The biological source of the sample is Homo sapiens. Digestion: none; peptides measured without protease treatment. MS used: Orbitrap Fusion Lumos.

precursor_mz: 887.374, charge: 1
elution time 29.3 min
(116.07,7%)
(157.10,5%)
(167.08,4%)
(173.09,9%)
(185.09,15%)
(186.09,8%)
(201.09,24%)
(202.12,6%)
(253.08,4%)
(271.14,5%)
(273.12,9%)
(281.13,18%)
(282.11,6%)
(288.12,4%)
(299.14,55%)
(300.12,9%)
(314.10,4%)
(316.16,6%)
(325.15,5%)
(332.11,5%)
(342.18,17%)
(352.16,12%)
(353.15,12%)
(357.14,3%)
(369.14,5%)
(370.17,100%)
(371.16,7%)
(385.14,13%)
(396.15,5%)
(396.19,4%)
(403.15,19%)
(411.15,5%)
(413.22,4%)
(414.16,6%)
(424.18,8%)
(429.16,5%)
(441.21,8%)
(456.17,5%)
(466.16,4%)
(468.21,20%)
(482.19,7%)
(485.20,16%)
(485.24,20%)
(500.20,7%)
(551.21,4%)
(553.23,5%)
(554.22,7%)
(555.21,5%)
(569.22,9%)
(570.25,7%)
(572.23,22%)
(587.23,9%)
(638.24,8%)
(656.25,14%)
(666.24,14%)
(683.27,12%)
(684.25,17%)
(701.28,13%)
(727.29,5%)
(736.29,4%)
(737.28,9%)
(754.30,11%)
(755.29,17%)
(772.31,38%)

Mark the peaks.
116.07 [y1 +P], 485.24 [y5], 201.09 [b2 +AE], 288.12 [b3 +S], 403.15 [b4 +D], 500.20 [b5 +P], 587.23 [b6 +S], 701.28 [b7 +N], 772.31 [b8 +A], 370.17 [y4-H2O], 371.16 [y4-NH3], 468.21 [y5-NH3], 385.14 [b4-H2O], 482.19 [b5-H2O], 569.22 [b6-H2O], 683.27 [b7-H2O], 684.25 [b7-NH3], 754.30 [b8-H2O], 755.29 [b8-NH3], 173.09 [a2], 157.10 [int(PS-CO)], 167.08 [int(PS-H2O)], 185.09 [int(PS)], 186.09 [int(NA)], 273.12 [int(SNA)], 281.13 [int(PSN-H2O)], 282.11 [int(SDP-H2O)], 299.14 [int(PSN)], 300.12 [int(SDP)], 314.10 [int(ESD-H2O)], 332.11 [int(ESD)], 414.16 [int(DPSN)], 429.16 [int(ESDP)]

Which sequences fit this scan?
#1 AESDPSNAP	firm